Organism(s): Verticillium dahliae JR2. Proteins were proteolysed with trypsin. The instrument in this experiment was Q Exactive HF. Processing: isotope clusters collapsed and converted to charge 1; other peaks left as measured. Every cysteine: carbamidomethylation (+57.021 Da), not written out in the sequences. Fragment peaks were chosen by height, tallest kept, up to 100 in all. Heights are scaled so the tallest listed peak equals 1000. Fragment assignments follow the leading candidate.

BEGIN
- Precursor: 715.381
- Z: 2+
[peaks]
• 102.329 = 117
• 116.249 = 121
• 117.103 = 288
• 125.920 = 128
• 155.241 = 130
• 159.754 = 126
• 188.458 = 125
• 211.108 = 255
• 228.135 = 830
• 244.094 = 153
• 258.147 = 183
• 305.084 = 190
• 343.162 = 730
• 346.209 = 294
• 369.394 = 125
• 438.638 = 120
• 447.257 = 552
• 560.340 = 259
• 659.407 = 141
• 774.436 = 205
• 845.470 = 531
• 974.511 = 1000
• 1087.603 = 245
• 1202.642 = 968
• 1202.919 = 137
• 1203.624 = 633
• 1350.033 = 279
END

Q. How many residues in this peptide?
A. 13 residues in total.

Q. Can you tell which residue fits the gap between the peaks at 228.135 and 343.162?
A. Observed 115.027, residue mass 115.027, matched to aspartate (D).

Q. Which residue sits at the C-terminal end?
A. That is lysine (K).

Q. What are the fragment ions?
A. y(3) +AQK (346.209) | y(4) +T (447.257) | y(5) +L (560.340) | y(6) +V (659.407) | y(7) +D (774.436) | y(8) +A (845.470) | y(9) +E (974.511) | y(10) +L (1087.603) | y(11) +D (1202.642) | b(2) +VQ (228.135) | b(3) +D (343.162) | y(2)-NH3 (258.147) | b(2)-NH3 (211.108) | int(QD) (244.094)

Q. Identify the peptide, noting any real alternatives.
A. VQDLEADVLTAQK [0.99]

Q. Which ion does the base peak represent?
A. You are looking at y(9) at m/z 974.511, which corresponds to the last 9 residues (EADVLTAQK), charge 1+.